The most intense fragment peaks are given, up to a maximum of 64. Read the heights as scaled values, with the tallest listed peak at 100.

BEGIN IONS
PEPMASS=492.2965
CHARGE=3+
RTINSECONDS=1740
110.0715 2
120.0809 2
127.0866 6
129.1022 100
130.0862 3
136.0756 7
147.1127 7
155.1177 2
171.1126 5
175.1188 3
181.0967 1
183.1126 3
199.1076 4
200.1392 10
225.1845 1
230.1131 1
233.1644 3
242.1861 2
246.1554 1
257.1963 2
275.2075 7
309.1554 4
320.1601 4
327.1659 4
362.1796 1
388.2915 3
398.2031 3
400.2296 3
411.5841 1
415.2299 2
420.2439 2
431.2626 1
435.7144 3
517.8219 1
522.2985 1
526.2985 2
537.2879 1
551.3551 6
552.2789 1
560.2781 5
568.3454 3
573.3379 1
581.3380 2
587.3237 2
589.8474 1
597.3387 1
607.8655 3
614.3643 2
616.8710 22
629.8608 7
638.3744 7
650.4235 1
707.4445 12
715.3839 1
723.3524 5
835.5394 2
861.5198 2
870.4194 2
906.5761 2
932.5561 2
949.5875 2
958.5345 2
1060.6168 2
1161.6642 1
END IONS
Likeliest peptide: AKPTQAK[Carbamyl]GVYIKK
How sure: 85%
Competing matches: none
Modified residues: carbamylation on K7
Molecular formula: C67H115N19O18
Calculated monoisotopic mass: 1473.8667 Da
Precursor neutral mass: 1473.868 Da
Stretches of unproven order: A1-K2, T4-Q5
Identified fragments: 129.1022 y_1-H2O | 130.0862 y_1-NH3 | 136.0756 Imm-Y | 147.1127 y_1 | 183.1126 b_2-NH3 | 200.1392 b_2 | 257.1963 y_2-H2O | 275.2075 y_2 | 309.1554 internal PTQ-H2O | 320.1601 internal GVY | 327.1659 internal PTQ | 388.2915 y_3 | 398.2031 internal PTQA | 431.2626 y_7-NH3(2+) | 526.2985 b_5 | 551.3551 y_4 | 581.3380 y_10-NH3(2+) | 589.8474 y_10(2+) | 597.3387 b_6 | 629.8608 y_11-NH3(2+) | 638.3744 y_11(2+) | 650.4235 y_5 | 707.4445 y_6 | 861.5198 y_7-NH3 | 932.5561 y_8-NH3 | 949.5875 y_8 | 1060.6168 y_9-NH3 | 1161.6642 y_10-NH3

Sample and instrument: The proteins were cleaved with trypsin. MS instrument: Q Exactive HF | fragmentation: HCD.